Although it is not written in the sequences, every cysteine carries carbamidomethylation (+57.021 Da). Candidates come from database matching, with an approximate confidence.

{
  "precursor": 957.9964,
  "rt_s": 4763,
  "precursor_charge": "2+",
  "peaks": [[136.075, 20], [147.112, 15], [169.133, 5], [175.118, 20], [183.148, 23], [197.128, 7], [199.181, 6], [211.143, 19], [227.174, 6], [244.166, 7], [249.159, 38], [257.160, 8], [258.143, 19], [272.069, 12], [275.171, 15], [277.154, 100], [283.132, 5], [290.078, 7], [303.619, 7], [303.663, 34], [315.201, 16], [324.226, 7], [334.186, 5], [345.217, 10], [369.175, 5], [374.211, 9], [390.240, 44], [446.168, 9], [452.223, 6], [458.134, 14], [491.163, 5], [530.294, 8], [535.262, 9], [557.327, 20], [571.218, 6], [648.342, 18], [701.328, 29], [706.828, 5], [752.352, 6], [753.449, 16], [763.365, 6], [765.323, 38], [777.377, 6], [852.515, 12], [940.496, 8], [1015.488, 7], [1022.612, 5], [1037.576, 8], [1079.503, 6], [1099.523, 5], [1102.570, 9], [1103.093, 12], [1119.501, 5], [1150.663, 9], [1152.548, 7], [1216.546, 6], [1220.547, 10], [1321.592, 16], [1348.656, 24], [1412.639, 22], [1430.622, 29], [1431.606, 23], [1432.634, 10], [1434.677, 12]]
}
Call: YLILPVHSNIPM[+15.9949]MDQK (possible); alternatively YLILPVHSNIPMM[+15.9949]DQK (possible)
Organism: Homo sapiens
Fragment matches for the leading candidate:
mz,ion
147.112,y1
275.171,y2
765.323,y6
1079.503,y9
1216.546,y10
1412.639,y12
706.828,y12^2
763.365,y13^2
277.154,b2
390.240,b3
1037.576,b9
1150.663,b10
257.160,y2-H2O
258.143,y2-NH3
701.328,y6-CH4SO
1015.488,y9-CH4SO
1152.548,y10-CH4SO
1348.656,y12-CH4SO
249.159,a2
324.226,internal-ILP
334.186,internal-PVH
452.223,internal-HSNI
491.163,internal-PM[+15.9949]MD
535.262,internal-PVHSN
648.342,internal-PVHSNI
136.075,imm. Y
Probable second peptide in the scan: GDVPILTTEDDMVSQPAK, charge 2, m/z 958.47; its peaks: y3 315.201, b4 369.175, y5 530.294, y10 1119.501, y11 1220.547, y12 1321.592, y13 1434.677

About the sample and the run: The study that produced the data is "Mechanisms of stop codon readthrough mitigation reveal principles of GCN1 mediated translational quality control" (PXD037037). Organisms in this study: Caenorhabditis elegans and Homo sapiens. Proteolysis: trypsin. Instrument: Q Exactive HF; fragmentation: HCD.